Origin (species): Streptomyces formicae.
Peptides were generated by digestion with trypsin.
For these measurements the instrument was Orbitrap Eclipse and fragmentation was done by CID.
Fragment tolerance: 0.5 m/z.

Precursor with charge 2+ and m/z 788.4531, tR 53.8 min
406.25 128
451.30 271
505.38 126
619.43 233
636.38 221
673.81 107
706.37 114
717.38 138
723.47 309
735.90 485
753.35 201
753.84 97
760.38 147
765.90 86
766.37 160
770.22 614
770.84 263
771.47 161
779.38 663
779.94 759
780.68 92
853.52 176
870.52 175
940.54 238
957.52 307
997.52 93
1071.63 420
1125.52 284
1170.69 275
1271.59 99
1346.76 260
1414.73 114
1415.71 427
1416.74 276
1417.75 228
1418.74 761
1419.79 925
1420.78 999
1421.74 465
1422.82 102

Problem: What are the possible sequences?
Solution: [TMTpro]-TVNSFSGQK[TMTpro] (confidence 0.99)

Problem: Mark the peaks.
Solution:
779.94: precursor-H2O^2+
1071.63: y7
723.47: y4
957.52: y6
1125.52: b8
1170.69: y8
451.30: y1
940.54: b6
619.43: b3
636.38: y3
853.52: b5
870.52: y5
406.25: b1
505.38: b2
706.37: b4
997.52: b7

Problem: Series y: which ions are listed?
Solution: y1, y3, y4, y5, y6, y7 and y8.

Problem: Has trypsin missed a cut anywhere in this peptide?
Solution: The peptide contains none.